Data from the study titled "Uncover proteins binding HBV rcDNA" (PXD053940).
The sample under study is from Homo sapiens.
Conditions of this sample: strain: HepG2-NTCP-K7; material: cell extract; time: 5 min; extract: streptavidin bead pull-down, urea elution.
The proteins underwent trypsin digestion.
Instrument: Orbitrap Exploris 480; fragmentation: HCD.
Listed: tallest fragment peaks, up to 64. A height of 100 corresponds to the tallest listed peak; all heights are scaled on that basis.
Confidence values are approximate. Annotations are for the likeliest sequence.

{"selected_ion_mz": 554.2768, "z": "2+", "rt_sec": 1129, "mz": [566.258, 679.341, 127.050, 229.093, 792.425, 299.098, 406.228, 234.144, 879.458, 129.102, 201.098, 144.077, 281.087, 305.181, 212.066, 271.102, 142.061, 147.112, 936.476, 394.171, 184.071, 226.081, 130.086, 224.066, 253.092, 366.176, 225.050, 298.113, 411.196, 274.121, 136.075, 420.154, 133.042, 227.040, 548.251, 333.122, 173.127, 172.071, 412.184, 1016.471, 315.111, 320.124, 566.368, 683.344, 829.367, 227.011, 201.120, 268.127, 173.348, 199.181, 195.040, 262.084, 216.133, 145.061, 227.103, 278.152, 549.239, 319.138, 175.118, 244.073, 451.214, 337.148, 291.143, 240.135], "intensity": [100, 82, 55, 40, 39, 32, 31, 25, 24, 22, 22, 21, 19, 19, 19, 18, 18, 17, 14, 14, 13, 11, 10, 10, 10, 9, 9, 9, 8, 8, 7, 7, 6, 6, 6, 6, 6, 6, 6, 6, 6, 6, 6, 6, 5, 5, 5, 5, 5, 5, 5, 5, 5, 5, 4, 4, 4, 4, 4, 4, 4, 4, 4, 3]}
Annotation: GS-H2O internal at 127.050 | y1-H2O+ at 129.102 | y1-NH3+ at 130.086 | imm(C(cam)) at 133.042 | a1+ at 144.077 | GS internal at 145.061 | y1+ at 147.112 | b1+ at 172.071 | a2+ at 201.098 | b2-NH3+ at 212.066 | y2-H2O+ at 216.133 | b2+ at 229.093 | y2+ at 234.144 | C(cam)T-H2O internal at 244.073 | C(cam)T internal at 262.084 | IC(cam) internal at 274.121 | b3-H2O+ at 298.113 | b3-NH3+ at 299.098 | y3+ at 305.181 | C(cam)TA-H2O internal at 315.111 | C(cam)TA internal at 333.122 | y4+ at 406.228 | b4-H2O+ at 411.196 | b4-NH3+ at 412.184 | C(cam)TAS internal at 420.154 | y5-H2O+ at 548.251 | y5+ at 566.258 | y6+ at 679.341 | y7+ at 792.425 | y8+ at 879.458 | y9+ at 936.476
Candidates, best first:
1. (cam)-NGSLIC(cam)TASK (85%)
Calculated mass: 1106.5390 Da
Bond coverage: 9 of 9
Source protein: Coronin-1C (CORO1C, Q9ULV4)
Organism: Homo sapiens
Observed mass: 1106.539 Da